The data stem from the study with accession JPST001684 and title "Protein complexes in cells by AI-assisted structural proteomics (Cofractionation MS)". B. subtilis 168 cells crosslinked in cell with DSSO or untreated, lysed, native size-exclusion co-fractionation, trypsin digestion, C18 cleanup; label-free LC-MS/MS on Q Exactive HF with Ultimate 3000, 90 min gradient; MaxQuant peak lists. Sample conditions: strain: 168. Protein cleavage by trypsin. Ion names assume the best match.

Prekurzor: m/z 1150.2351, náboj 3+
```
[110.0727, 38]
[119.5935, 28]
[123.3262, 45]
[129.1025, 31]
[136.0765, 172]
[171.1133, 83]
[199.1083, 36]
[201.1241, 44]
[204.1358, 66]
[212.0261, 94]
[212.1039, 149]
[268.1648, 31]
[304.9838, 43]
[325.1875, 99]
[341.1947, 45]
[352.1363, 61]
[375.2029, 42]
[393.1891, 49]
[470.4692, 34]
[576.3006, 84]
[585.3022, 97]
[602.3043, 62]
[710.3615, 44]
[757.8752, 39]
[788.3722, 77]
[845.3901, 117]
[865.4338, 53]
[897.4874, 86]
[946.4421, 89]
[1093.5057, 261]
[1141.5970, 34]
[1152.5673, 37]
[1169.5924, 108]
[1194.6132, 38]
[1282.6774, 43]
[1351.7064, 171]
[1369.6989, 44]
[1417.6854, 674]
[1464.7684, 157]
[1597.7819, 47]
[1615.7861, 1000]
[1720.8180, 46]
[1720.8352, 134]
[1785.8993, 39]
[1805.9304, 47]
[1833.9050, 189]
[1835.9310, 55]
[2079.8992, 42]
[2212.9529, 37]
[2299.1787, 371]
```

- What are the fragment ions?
  204.1358 -> y2 | 341.1947 -> y3 | 602.3043 -> y5 | 788.3722 -> y7 | 845.3901 -> y8 | 946.4421 -> y9 | 1093.5057 -> y10 | 1417.6854 -> y13 | 1615.7861 -> y15 | 1785.8993 -> y17 | 201.1241 -> b2 | 897.4874 -> b9 | 1169.5924 -> b12 | 585.3022 -> b12++ | 1282.6774 -> b13 | 1369.6989 -> b14 | 1720.8352 -> b17 | 1833.9050 -> b18 | 129.1025 -> y1-H2O | 1597.7819 -> y15-H2O | 1152.5673 -> b12-NH3 | 576.3006 -> b12-H2O++ | 1351.7064 -> b14-H2O | 757.8752 -> b15-H2O++ | 1141.5970 -> a12 | 1805.9304 -> a18 | 171.1133 -> int. GL | 199.1083 -> int. PT | 212.1039 -> int. PN | 268.1648 -> int. GLP | 325.1875 -> int. PNI | 375.2029 -> int. NIF | 110.0727 -> immonium H | 136.0765 -> immonium Y

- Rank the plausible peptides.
  ISPIRGGTDGSQLSYMGLPTPNIFTGGENFHGK - very high, 99%

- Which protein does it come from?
  Peptidase T (pepT, P55179), residues 351 to 383.